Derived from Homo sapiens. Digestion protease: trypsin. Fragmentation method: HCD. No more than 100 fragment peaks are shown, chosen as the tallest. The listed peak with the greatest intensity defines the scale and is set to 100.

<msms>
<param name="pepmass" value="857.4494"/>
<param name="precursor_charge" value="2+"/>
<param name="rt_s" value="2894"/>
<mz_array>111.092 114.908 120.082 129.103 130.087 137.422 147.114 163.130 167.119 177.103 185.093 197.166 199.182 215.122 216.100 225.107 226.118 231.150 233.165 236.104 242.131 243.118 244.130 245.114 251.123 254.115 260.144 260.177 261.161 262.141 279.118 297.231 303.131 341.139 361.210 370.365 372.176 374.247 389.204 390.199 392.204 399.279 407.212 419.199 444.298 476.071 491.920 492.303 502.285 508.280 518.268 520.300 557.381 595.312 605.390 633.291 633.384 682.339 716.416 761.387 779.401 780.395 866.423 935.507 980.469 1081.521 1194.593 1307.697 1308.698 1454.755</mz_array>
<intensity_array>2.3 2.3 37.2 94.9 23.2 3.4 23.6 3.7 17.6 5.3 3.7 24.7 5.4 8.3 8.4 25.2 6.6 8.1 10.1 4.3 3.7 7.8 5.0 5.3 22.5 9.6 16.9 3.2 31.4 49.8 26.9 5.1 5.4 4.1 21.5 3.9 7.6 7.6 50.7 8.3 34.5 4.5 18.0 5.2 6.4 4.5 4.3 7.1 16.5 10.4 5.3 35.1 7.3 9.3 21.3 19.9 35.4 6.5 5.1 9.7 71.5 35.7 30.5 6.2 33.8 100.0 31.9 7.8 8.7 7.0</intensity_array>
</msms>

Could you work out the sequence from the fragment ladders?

The precursor has m/z 857.4494 and charge 2+, which gives a neutral mass of 1712.884 Da.

y series read C-terminus first; origin at water plus a proton (19.018):
y1 147.114: +128.096 = K
y2 262.141: +115.027 = D
y3 361.210: +99.069 = V
y4 508.280: +147.070 = F
y5 595.312: +87.032 = S
y6 682.339: +87.027 = S
y7 779.401: +97.062 = P
y8 866.423: +87.022 = S
y9 980.469: +114.046 = N
y10 1081.521: +101.052 = T
y11 1194.593: +113.072 = L/I
y13 1454.755: +260.162 = possibly F + L/I (order not shown)
Mass difference, last y ion to MH+: 259.14 = possibly K + M (order not shown)

Here is the b series, read from the N-terminus and starting from a proton (1.007):
b2 260.144: +259.137 = possibly K + M (order not shown)
b3 407.212: +147.068 = F
b4 520.300: +113.088 = L/I
b5 633.384: +113.084 = L/I
b? 935.507: +302.123 = an unresolved gap

What the steps support is <259.137>FLLTNSPSSFVDK; they leave the rest open. L is written for L/I.

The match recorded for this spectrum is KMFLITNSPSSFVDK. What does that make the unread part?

KM weighs 259.135, for the gap of 259.137.
Peptide mass: 1712.881 Da (calculated).

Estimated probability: 99%
Fragment ions: 120.082 [imm F], 129.103 [y1-H2O], 130.087 [y1-NH3], 147.114 [y1], 185.093 [internal-SP], 216.100 [internal-TN], 233.165 [internal-FL-CO], 242.131 [b2-H2O], 243.118 [b2-NH3], 244.130 [y2-H2O], 245.114 [y2-NH3], 251.123 [internal-MF-CO], 260.144 [b2], 261.161 [internal-FL], 262.141 [y2], 279.118 [internal-MF], 303.131 [internal-TNS], 361.210 [y3], 374.247 [internal-FLI], 389.204 [b3-H2O], 390.199 [y7++], 392.204 [internal-MFL], 407.212 [b3], 492.303 [a4], 502.285 [b4-H2O], 508.280 [y4], 520.300 [b4], 595.312 [y5], 605.390 [a5], 633.291 [internal-PSSFVD], 633.384 [b5], 682.339 [y6], 716.416 [b6-H2O], 761.387 [y7-H2O], 779.401 [y7], 866.423 [y8], 935.507 [b8], 980.469 [y9], 1081.521 [y10], 1194.593 [y11], 1307.697 [y12], 1308.698 [y12 isotope], 1454.755 [y13]